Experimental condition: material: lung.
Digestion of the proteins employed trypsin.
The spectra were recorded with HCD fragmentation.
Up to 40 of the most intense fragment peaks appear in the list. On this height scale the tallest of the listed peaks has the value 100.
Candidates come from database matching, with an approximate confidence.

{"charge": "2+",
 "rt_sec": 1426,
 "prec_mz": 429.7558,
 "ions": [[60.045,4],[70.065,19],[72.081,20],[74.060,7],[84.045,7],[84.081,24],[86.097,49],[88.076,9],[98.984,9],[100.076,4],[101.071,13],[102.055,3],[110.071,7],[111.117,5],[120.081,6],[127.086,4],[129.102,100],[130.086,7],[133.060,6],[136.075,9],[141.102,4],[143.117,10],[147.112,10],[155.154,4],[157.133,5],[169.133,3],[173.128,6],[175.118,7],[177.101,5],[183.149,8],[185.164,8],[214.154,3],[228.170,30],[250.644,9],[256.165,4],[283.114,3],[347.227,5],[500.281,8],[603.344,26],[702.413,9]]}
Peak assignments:
147.112,y1
347.227,y3
603.344,y6
702.413,y7
256.165,b2
130.086,y1-NH3
129.102,a1
228.170,a2
60.045,immonium S
72.081,immonium V
84.045,immonium Q-NH3
84.081,immonium K-NH3
86.097,immonium L/I
101.071,immonium Q
Candidate sequences:
* (cam)-VVGAQSLK 0.90
Modifications: carbamidomethylation on the N-terminus | Formula: C37H67N11O12 | Intensity explained: 64% | Backbone bonds with an ion: 4 of 7 | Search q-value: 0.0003 | Order not shown by the fragments: G3-Q5, S6-L7